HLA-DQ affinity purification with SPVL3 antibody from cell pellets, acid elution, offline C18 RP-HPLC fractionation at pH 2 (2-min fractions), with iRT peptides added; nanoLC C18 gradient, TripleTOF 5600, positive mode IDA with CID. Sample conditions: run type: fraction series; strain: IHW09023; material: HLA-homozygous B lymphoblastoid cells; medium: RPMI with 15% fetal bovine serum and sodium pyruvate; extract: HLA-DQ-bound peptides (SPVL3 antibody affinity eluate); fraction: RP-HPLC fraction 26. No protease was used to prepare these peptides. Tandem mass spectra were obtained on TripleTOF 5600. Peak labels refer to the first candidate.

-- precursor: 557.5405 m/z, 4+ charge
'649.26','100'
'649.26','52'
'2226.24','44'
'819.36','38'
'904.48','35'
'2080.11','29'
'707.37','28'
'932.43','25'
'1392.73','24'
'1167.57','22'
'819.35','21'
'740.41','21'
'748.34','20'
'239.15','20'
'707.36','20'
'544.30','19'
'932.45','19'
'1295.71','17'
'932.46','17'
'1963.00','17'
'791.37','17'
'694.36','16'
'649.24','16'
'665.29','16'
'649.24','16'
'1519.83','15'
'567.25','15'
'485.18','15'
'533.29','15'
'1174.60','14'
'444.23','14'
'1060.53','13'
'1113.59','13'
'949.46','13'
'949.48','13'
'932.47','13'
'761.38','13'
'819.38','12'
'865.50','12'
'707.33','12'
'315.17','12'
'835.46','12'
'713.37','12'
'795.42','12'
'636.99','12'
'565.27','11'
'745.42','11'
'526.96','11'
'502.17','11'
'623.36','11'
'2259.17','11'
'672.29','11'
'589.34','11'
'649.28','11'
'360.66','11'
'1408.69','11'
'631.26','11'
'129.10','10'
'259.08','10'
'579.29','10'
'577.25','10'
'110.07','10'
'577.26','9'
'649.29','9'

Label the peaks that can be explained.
{"544.30": "y4", "707.36": "y5", "835.46": "y6", "1167.57": "y9", "1295.71": "y10", "740.41": "y12++", "526.96": "y13+++", "2080.11": "y17", "649.26": "b5", "748.34": "b6", "819.36": "b7", "932.45": "b8", "1060.53": "b9", "1174.60": "b10", "1392.73": "b12", "694.36": "b17+++", "631.26": "b5-H2O", "579.29": "b10-NH3++", "791.37": "a7"}

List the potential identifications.
1. FDRDDVALKNFAKYFLHQ (confident)

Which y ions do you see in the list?
y4, y5, y6, y9, y10, y12, y13 and y17.